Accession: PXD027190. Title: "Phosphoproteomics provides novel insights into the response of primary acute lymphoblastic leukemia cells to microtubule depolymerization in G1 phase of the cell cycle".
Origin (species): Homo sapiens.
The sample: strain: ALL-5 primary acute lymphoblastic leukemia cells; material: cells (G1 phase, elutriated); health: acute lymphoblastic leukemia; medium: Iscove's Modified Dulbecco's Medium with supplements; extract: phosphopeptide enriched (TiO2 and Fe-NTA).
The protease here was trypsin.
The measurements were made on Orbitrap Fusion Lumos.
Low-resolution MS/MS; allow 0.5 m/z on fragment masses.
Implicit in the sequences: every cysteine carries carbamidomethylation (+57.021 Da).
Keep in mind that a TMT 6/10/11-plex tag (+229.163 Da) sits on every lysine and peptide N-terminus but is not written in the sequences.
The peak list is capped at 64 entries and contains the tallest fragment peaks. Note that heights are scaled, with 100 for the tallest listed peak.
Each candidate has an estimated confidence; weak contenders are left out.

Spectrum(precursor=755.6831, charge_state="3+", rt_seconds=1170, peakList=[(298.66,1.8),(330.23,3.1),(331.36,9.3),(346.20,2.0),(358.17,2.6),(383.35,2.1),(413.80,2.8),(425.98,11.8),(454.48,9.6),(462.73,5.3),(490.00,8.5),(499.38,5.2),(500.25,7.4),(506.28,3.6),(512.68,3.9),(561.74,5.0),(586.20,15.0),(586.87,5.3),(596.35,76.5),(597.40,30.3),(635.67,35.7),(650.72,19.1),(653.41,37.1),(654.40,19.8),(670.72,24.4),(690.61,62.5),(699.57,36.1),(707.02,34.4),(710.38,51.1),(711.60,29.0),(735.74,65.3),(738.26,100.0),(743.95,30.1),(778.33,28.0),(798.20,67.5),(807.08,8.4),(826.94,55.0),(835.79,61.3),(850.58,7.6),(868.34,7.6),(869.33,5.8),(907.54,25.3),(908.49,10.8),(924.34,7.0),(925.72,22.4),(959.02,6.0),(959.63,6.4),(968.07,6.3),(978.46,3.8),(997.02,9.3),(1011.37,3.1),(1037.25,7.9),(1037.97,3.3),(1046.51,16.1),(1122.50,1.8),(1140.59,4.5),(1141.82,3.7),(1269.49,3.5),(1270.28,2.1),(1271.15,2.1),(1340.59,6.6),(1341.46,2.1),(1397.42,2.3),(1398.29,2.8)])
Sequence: QAAS[+79.9663]QESEEAGGTGGPPAGVR [high, 98%]
PTMs: phosphorylation on S4
Molecular formula: C86[13C]4H147N27[15N]O38P
Monoisotopic mass: 2264.0273 Da
Precursor error: +0.1 ppm
Share of listed intensity explained: 58%
Backbone bonds with an ion: 14 of 20
Source protein: KN motif and ankyrin repeat domain-containing protein 2 (KANK2, Q63ZY3)
Residues: 460-480
Taxon: Homo sapiens
Ion assignments: 331.36 (y3 +GVR), 499.38 (y5 +PA), 596.35 (y6 +P), 653.41 (y7 +G), 710.38 (y8 +G), 868.34 (y10 +GT), 925.72 (y11 +G), 735.74 (y16++), 358.17 (b1 +Q), 500.25 (b3 +AA), 924.34 (b6 +S[+79.9663]QE), 1011.37 (b7 +S), 1140.59 (b8 +E), 1269.49 (b9 +E), 1340.59 (b10 +A), 670.72 (b10++), 1397.42 (b11 +G), 699.57 (b11++), 807.08 (b14++ +GTG), 835.79 (b15++ +G), 968.07 (b18++ +PPA), 425.98 (y10-H2O++), 454.48 (y11-H2O++), 490.00 (y12-H2O++), 1122.50 (b8-H2O), 650.72 (b11-H3PO4++), 690.61 (b11-H2O++), 959.02 (b18-H2O++), 330.23 (a1), 778.33 (b13++ or b5-NH3), 907.54 (y11-H2O or b6-NH3), 597.40 (y6 isotope), 654.40 (y7 isotope), 1341.46 (b10 isotope)